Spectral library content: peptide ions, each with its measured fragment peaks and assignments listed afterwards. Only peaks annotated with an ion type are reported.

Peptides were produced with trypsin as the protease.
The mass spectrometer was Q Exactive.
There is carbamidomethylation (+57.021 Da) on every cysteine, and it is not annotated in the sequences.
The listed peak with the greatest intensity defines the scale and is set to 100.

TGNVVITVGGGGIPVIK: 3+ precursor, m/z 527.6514
129.102 , 12 <y1-H2O>
130.086 , 6 <y1-NH3>
147.113 , 9 <y1>
159.077 , 3 <b2>
172.072 , 2 <internal-GGG>
228.135 , 5 <internal-GGI>
229.093 , 4 <internal-GGGG>
242.187 , 4 <y2-H2O>
260.198 , 21 <y2>
271.141 , 4 <internal-GNV>
273.120 , 21 <b3>
310.213 , 12 <internal-IPV>
313.187 , 5 <internal-NVV>
344.194 , 10 <a4>
355.162 , 2 <b4-NH3>
359.266 , 4 <y3>
372.188 , 25 <b4>
443.262 , 3 <a5>
453.249 , 4 <b5-H2O>
454.229 , 10 <b5-NH3>
456.319 , 100 <y4>
471.257 , 23 <b5>
567.318 , 3 <b6-NH3>
584.342 , 6 <b6>
626.425 , 9 <y6>
667.379 , 8 <b7-H2O>
683.447 , 15 <y7>
685.388 , 3 <b7>
740.469 , 18 <y8>
797.490 , 62 <y9>
Match confidence: near certain, 99%

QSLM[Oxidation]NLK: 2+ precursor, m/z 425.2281
101.070 , 24 <a1>
104.053 , 25 <immonium M>
129.102 , 100 <y1-H2O>
130.086 , 71 <y1-NH3>
147.112 , 87 <y1>
173.128 , 32 <internal-SL-CO>
183.113 , 7 <internal-SL-H2O>
188.102 , 8 <a2>
198.087 , 48 <b2-H2O>
199.072 , 14 <b2-NH3>
200.139 , 18 <internal-NL-CO>
201.123 , 12 <internal-SL>
216.098 , 3 <b2>
228.134 , 4 <internal-NL>
242.186 , 3 <y2-H2O>
260.197 , 36 <y2>
261.126 , 11 <internal-LM[Oxidation]>
262.084 , 26 <internal-M[Oxidation]N>
311.171 , 24 <b3-H2O>
312.154 , 11 <b3-NH3>
357.211 , 12 <y3-NH3>
374.239 , 40 <y3>
375.170 , 21 <internal-LM[Oxidation]N>
412.216 , 4 <b4-CH4SO>
457.276 , 63 <y4-CH4SO>
458.205 , 13 <b4-H2O>
459.190 , 14 <b4-NH3>
504.247 , 22 <y4-NH3>
521.274 , 65 <y4>
570.361 , 32 <y5-CH4SO>
572.247 , 42 <b5-H2O>
634.360 , 26 <y5>
657.388 , 17 <y6-CH4SO>
721.398 , 3 <y6>
Match confidence: near certain, 99%